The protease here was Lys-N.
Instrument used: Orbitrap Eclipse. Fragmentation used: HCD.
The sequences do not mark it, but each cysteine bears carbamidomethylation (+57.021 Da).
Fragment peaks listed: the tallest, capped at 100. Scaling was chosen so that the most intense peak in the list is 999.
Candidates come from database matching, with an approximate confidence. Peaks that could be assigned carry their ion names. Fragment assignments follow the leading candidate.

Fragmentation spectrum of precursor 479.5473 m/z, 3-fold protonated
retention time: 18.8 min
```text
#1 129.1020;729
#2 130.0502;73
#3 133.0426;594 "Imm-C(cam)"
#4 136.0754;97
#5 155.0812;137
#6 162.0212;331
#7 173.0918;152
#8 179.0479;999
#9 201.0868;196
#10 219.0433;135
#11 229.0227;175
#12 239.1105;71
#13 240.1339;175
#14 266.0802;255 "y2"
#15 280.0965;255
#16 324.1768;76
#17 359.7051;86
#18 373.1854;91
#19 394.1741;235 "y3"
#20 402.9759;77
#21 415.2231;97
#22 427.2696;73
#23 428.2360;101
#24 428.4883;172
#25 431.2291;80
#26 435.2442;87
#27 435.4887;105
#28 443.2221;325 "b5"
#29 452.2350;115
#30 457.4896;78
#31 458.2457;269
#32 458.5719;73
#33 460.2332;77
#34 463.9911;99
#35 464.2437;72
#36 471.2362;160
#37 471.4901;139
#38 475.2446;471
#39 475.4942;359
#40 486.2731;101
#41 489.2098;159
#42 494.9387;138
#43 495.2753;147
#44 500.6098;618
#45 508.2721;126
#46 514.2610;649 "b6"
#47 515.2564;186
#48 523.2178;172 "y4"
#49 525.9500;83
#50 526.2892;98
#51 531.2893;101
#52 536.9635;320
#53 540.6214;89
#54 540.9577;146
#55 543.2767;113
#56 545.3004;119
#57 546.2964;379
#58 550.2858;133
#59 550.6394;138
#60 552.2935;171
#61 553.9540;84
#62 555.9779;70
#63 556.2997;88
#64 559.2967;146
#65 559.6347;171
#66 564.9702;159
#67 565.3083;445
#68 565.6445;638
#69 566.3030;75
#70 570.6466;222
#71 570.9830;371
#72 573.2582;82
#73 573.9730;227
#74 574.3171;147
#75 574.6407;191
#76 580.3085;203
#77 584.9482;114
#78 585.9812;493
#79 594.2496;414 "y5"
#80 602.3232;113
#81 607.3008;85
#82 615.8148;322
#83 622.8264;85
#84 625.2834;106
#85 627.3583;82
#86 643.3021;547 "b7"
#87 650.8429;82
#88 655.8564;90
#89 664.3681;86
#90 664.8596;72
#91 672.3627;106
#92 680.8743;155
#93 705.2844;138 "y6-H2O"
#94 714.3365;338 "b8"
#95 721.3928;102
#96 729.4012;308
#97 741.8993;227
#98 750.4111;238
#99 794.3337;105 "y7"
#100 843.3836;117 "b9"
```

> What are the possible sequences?
KGGEAAEAEAEKCS
Probability correct: 99%
Close rivals: -